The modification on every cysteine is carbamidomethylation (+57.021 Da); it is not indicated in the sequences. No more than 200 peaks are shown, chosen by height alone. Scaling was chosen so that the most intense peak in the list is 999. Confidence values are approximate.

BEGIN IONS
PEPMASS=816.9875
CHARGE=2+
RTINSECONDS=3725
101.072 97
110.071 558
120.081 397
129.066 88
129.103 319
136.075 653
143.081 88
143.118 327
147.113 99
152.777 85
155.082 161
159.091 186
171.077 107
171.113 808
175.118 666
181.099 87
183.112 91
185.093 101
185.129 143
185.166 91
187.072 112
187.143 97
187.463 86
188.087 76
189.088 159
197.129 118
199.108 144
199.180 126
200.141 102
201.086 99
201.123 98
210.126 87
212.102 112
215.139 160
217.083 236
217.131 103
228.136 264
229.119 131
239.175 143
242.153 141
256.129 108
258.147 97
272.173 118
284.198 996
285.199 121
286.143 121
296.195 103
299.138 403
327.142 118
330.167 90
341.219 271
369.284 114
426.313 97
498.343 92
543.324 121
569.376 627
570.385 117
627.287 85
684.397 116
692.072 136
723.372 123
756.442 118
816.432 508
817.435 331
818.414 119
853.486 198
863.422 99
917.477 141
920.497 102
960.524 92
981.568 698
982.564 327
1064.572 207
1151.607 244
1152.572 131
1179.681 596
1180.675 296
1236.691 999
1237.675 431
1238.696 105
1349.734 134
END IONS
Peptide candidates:
1. AVLIGPTPSLDAPLLR (0.99)
Share of listed intensity explained: 38%; Cleavages seen: 9 of 15; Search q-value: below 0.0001; Protein: Probable cation-transporting ATPase I (ctpI, P9WPS5); Position in protein: 1476-1491; Observed mass: 1631.960 Da
Annotated peaks: y12 = 1236.691 | b3 = 284.198 | b2 = 171.113 | y9 = 981.568 | y1 = 175.118 | y5 = 569.376 | y11 = 1179.681 | y9 isotope = 982.564 | a2 = 143.118 | y11 isotope = 1180.675 | b3 isotope = 285.199 | y6 = 684.397 | internal GPT = 256.129 | y4 = 498.343

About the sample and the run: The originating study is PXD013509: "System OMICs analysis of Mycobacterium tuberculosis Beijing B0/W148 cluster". This sample is of Mycobacterium tuberculosis origin. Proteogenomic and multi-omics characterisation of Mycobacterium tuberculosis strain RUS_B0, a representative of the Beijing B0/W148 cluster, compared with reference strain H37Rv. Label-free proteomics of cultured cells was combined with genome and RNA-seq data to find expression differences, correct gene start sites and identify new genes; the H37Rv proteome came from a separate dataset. Conditions of this sample: material: cells; medium: Middlebrook 7H9 with OADC; extract: whole-cell lysate, in-gel trypsin digest. The protein sample was treated with trypsin for digestion. The mass spectrometer was Q Exactive.